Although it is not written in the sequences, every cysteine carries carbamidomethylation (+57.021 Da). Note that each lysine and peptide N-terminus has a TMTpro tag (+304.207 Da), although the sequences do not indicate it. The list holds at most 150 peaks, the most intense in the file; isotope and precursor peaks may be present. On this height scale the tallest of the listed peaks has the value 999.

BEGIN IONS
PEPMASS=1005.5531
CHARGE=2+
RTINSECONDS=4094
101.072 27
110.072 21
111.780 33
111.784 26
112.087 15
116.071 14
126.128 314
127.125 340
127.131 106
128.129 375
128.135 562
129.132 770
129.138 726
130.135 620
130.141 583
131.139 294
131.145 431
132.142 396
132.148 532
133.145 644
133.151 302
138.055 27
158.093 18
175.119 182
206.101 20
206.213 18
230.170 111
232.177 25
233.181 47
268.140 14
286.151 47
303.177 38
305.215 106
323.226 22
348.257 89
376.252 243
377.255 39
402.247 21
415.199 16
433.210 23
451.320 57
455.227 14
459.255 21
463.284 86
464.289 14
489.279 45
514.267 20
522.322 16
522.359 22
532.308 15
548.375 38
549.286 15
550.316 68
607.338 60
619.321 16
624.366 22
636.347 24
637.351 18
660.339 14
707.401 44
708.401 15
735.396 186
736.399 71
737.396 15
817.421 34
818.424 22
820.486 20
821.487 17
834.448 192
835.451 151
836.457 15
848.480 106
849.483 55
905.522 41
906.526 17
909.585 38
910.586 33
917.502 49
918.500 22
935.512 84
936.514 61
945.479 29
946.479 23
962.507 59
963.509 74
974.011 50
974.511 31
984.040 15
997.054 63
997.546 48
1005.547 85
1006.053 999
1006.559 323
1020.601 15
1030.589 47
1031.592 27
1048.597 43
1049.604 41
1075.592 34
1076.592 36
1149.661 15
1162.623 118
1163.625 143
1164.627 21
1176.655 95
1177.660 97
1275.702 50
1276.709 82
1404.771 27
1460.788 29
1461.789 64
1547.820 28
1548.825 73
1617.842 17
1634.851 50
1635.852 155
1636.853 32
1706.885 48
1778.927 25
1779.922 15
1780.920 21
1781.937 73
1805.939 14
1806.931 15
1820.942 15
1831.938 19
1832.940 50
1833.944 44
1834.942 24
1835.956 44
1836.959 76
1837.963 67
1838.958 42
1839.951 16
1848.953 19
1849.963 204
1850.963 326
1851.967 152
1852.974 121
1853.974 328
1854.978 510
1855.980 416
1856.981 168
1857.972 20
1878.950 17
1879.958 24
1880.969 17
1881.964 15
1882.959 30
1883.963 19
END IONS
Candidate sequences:
* ASSGQISIQPTFSVQR, 99%
Modified residues: only the fixed ones | Mass error: +2.5 ppm | Intensity explained: 64% | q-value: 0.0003 | Species: Influenza A | Neutral mass: 2009.092 Da | Residues the ladder does not order: P10-T11
Fragment assignments: imm Q 101.072, imm R-NH3 112.087, tag reporter 126.128, tag reporter 127.125, tag reporter 127.131, tag reporter 128.129, tag reporter 128.135, tag reporter 129.132, tag reporter 129.138, tag reporter 130.135, tag reporter 130.141, tag reporter 131.139, tag reporter 131.145, tag reporter 132.142, tag reporter 132.148, tag reporter 133.145, tag reporter 133.151, y1-NH3 158.093, y1 175.119, y2-NH3 286.151, y2 303.177, intact tag 305.215, a1 348.257, b1 376.252, b1 isotope 377.255, y3 402.247, int PTFS 433.210, b2 463.284, b2 isotope 464.289, y4 489.279, a3 522.322, b3-H2O 532.308, b3 550.316, b4 607.338, y5-NH3 619.321, y5 636.347, y5 isotope 637.351, int PTFSVQ 660.339, a5 707.401, a5 isotope 708.401, b5 735.396, b5 isotope 736.399, b5 2nd isotope 737.396, y7-NH3 817.421, y7-NH3 isotope 818.424, a6 820.486, a6 isotope 821.487, y7 834.448, y7 isotope 835.451, y7 2nd isotope 836.457, b6 848.480, b6 isotope 849.483, b7-H2O 917.502, b7-H2O isotope 918.500, b7 935.512, b7 isotope 936.514, y8-NH3 945.479, y8-NH3 isotope 946.479, y8 962.507, precursor++ 1005.547, a8 1020.601, b8-H2O 1030.589, b8-H2O isotope 1031.592, b8 1048.597, b8 isotope 1049.604, y9 1075.592, y9 isotope 1076.592, y10 1162.623, y10 isotope 1163.625, y10 2nd isotope 1164.627, b9 1176.655, b9 isotope 1177.660, y11 1275.702, y13 1460.788, y14 1547.820, y15 1634.851

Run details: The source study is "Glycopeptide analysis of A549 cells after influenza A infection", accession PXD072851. For digestion, trypsin was used. Fragmentation: HCD.